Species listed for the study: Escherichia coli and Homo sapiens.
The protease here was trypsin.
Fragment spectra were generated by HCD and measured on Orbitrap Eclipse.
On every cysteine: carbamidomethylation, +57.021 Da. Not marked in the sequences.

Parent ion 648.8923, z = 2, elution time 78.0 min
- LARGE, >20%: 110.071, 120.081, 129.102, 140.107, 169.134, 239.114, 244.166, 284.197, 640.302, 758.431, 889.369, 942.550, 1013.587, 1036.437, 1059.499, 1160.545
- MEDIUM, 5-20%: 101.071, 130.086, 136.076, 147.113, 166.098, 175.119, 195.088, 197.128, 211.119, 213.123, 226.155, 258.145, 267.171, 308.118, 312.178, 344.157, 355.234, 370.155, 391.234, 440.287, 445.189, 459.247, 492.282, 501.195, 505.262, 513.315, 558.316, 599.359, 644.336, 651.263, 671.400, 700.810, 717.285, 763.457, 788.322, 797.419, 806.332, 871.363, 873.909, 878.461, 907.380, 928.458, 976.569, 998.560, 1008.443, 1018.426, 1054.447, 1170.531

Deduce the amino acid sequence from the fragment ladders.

Taking the precursor at m/z 648.8923 with its charge of 2+, we get a neutral mass of 1295.770 Da.

y ladder, starting at 19.018 for water plus a proton, read from the C-terminus:
y1 175.119: +156.101 = R
y2 312.178: +137.059 = H
y3 459.247: +147.069 = F
y4 558.316: +99.069 = V
y5 671.400: +113.084 = L/I
y6 758.431: +87.031 = S
y? 942.550: +184.119 = possibly A + L/I (order not shown)
y? 1013.587: +71.037 = A
Spacing between the final y ion and MH+: 283.19 = an unread stretch

b ions, from the N-terminus, starting at a proton (1.007):
b? 284.197: +283.190 = an unread stretch
b? 355.234: +71.037 = A

So far the sequence reads (283.190 Da)A(184.119 Da)SLVFHR, with masses in place of the unread parts. L = Leu or Ile.

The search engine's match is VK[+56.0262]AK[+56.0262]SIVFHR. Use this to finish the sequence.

VK[+56.0262] accounts for the 283.190 gap (calc. 283.190).
K[+56.0262] accounts for the 184.119 gap (calc. 184.121).
Whole peptide: calculated 1295.771 Da, measured 1295.770.

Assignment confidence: very likely, 90%
Matched peaks: {"y_1 +R": 175.119, "y_2 +H": 312.178, "y_3 +F": 459.247, "y_4 +V": 558.316, "y_5 +I": 671.400, "y_6 +S": 758.431, "y_7 +K[+56.0262]": 942.550, "y_8 +A": 1013.587, "y_9(2+) +K[+56.0262]": 599.359, "b_2 +VK[+56.0262]": 284.197, "b_3 +A": 355.234, "b_2-17": 267.171, "int. K[+56.0262]AK[+56.0262]": 440.287, "imm(H)": 110.071, "imm(F)": 120.081}